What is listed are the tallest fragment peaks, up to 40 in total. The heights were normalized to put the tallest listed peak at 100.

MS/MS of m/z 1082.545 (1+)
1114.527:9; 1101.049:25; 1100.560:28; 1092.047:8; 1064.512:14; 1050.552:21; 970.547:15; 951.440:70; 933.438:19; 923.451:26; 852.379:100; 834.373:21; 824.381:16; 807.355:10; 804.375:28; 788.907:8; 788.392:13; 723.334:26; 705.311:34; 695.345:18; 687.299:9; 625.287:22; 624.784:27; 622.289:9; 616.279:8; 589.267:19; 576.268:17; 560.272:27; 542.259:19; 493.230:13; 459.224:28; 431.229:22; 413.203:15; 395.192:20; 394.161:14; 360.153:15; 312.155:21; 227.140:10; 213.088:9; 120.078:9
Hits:
1) FPDVTYEVL, probability 99%
PTMs: none | Chemical formula: C52H75N9O16 | Backbone bonds with an ion: 6 of 8 | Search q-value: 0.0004 | From protein: Endoplasmic reticulum membrane-associated RNA degradation protein (ERMARD, Q5T6L9) | Protein positions: 246-254 | Protein's organism: Homo sapiens | Order not fixed by the main ion series: F1-D3
Fragment assignments: b3 at 360.153, b4 at 459.224, b5 at 560.272, b6 at 723.334, b7 at 852.379, b8 at 951.440, b5-H2O at 542.259, b7-H2O at 834.373, b8-H2O at 933.438, a4 at 431.229, a7 at 824.381, a8 at 923.451, internal-PD at 213.088, internal-PDV at 312.155, internal-TYE at 394.161, internal-PDVT at 413.203, internal-VTYE at 493.230, internal-PDVTY at 576.268, internal-PDVTYE at 705.311, imm(F) at 120.078

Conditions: The sample was taken from Homo sapiens. The sample: strain: C1R.B*35:01; material: B-lymphoblastoid cells; genotype: transfected with HLA-B*35:01; treatment: uninfected; extract: HLA class I peptides immunopurified with W6/32 antibody; fraction: pool 9. Proteolytic digestion was not part of the sample preparation. MS/MS acquired on Q Exactive.